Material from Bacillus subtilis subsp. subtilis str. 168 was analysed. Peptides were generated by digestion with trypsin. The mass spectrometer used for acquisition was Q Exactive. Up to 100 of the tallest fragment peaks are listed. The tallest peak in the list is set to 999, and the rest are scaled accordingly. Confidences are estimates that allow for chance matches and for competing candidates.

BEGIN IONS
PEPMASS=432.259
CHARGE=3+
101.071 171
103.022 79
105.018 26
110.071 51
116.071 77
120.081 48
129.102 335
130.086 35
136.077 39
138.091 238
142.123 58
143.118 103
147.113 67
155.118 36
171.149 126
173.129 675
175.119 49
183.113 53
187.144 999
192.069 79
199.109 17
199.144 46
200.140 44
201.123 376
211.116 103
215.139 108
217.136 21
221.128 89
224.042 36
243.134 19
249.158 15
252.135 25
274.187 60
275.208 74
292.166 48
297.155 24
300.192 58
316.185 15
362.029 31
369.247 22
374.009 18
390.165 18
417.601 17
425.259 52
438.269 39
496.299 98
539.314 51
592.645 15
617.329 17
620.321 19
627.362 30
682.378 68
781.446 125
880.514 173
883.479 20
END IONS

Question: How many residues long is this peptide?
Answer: The peptide is 11 residues long.

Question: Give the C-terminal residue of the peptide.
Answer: Lysine, K.

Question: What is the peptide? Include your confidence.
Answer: TITVVVE[Methyl]TYKK - 90%

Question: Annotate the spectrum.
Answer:
187.144	a2
129.102	y1-18
880.514	y7
781.446	y6
215.139	b2
275.208	y2
682.378	y5
147.113	y1
300.192	int(TVV)
539.314	y4
438.269	y3
136.077	Y immonium
130.086	y1-17
316.185	b3

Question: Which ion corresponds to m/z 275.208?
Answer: The ion observed at m/z 275.208 is y2. It represents the last 2 residues (KK), charge 1+.

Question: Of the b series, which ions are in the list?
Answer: b2 and b3.

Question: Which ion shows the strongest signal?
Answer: The peak at m/z 187.144 comes from a2, that is, the first 2 residues (TI), charge 1+, minus CO.

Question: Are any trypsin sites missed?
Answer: n = 1; after K10.